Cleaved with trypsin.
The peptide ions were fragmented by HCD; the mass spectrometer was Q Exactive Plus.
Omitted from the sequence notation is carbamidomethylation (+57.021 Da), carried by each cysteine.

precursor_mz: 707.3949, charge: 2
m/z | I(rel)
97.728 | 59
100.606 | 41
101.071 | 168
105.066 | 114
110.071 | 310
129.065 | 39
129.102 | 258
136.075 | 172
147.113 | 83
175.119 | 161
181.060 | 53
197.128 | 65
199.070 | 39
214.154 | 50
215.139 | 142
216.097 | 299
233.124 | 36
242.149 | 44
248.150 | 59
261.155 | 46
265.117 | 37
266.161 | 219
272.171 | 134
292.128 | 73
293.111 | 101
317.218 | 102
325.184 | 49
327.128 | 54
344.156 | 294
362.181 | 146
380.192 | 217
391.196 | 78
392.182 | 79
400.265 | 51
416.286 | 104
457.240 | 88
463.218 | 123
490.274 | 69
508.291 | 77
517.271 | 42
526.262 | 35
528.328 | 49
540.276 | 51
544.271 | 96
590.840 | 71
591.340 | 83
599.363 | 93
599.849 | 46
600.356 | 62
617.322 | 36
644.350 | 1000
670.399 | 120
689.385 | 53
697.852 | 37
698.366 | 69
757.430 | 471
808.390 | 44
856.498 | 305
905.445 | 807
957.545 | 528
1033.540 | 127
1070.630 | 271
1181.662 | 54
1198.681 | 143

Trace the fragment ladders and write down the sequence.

Converting the precursor at m/z 707.3949 (2+) to neutral mass gives 1412.775 Da.

The y series is read from the C-terminus and starts from water plus a proton (19.018):
y1 175.119: +156.101 = R
y2 272.171: +97.052 = P
y3 400.265: +128.094 = K
y4 528.328: +128.063 = Q
y5 599.363: +71.035 = A
y6 670.399: +71.036 = A
y7 757.430: +87.031 = S
y8 856.498: +99.068 = V
y9 957.545: +101.047 = T
y10 1070.630: +113.085 = L/I
y11 1198.681: +128.051 = Q
Interval from the last y ion to the full peptide (MH+): 215.10 = a gap that fits N + T, or Q + S (order open)

In the b series, reading runs from the N-terminus and begins at a proton (1.007):
b2 216.097: +215.090 = a gap that fits N + T, or Q + S (order open)
b3 344.156: +128.059 = Q
b4 457.240: +113.084 = L/I

Together the steps give {215.090}QLTVSAAQKPR, with each open stretch written as its mass. Each L may be isoleucine.

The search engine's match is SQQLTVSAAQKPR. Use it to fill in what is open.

The gap of 215.090 is SQ, calculated 215.091.
Total: 1412.774 Da calculated, 1412.775 Da from the precursor.

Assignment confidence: 99%
Interpreted peaks:
ion	m/z
immonium Q	101.071
y1	175.119
b2-NH3	199.070
b2	216.097
y2	272.171
b3-NH3	327.128
b3	344.156
y3	400.265
b4	457.240
y4	528.328
b5-H2O	540.276
y11-H2O++	590.840
y11-NH3++	591.340
y5	599.363
y11++	599.849
y11++ isotope	600.356
y6	670.399
y7	757.430
y8	856.498
y9	957.545
y10	1070.630
y11-NH3	1181.662
y11	1198.681